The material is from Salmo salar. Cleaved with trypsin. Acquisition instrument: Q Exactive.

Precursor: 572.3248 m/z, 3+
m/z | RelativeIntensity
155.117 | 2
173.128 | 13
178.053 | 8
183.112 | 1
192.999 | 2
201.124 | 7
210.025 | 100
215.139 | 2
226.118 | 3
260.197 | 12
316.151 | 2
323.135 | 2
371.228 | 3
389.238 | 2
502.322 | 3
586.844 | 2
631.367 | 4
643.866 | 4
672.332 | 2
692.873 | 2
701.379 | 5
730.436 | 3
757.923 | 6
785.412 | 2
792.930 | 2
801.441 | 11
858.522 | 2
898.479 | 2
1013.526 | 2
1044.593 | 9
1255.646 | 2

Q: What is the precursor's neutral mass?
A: Applying (m/z − 1.00728) × 3 yields 1713.953 Da.

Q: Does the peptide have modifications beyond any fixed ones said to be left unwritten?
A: Nope.

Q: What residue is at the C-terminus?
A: K, lysine.

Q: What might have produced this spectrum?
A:
  LSLDNKGEKVEIELK, 99%

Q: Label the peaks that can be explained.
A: a2 = 173.128; b2-H2O = 183.112; b2 = 201.124; y2 = 260.197; internal-SLD = 316.151; y3-H2O = 371.228; y3 = 389.238; y4 = 502.322; y10²⁺ = 586.844; y5 = 631.367; y11²⁺ = 643.866; y12-NH3²⁺ = 692.873; y12²⁺ = 701.379; y6 = 730.436; y13²⁺ = 757.923; y14-NH3²⁺ = 792.930; y14²⁺ = 801.441; y7 = 858.522; y9 = 1044.593

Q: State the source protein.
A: Complement C4 (LOC106573398, A0ABM3EVL7), residues 1330 to 1344.

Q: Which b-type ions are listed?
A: b2.

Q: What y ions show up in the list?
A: y2, y3, y4, y5, y6, y7, y9, y10, y11, y12, y13 and y14.

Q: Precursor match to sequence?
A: theoretical_mz=572.3244; error=+0.8 ppm.